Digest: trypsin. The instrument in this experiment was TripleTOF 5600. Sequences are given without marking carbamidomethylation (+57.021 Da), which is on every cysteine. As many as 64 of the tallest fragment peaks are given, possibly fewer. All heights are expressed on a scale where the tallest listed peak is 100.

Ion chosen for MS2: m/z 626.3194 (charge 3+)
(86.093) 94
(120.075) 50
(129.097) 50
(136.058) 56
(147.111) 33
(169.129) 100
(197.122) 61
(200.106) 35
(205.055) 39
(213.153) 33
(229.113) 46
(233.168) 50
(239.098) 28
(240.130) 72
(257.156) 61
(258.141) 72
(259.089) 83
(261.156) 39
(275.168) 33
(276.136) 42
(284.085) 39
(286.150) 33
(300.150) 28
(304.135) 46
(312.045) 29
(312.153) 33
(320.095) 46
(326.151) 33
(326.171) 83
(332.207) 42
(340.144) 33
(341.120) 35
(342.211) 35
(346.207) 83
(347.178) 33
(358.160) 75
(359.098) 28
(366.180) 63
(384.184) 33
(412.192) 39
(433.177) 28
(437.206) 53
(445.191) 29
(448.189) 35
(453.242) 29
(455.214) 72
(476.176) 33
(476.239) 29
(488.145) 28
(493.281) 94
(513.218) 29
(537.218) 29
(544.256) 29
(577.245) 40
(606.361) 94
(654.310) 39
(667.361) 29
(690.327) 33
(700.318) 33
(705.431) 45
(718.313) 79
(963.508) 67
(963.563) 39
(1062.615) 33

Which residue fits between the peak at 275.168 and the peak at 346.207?
The distance between the peaks is 71.039, which fits the residue mass of alanine (A), 71.037.

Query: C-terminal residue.
It is lysine (K).

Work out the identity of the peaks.
147.111 y1 +K, 275.168 y2 +Q, 346.207 y3 +A, 493.281 y4 +F, 606.361 y5 +I, 705.431 y6 +V, 963.508 y8 +EE, 320.095 b3 +GDM(+15.99), 476.176 b5 +GV, 718.313 b7 +EI, 258.141 y2-17, 359.098 b4-18, 654.310 b7-64, 326.171 int PVE, 358.160 int VEE, 433.177 int M(+15.99)GVE, 455.214 int PVEE, 667.361 int PVEEVI

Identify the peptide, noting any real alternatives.
GDM(+15.99)GVEIPVEEVIFAQK
How sure: 99%
Not ruled out: -

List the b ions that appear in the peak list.
b3, b5 and b7.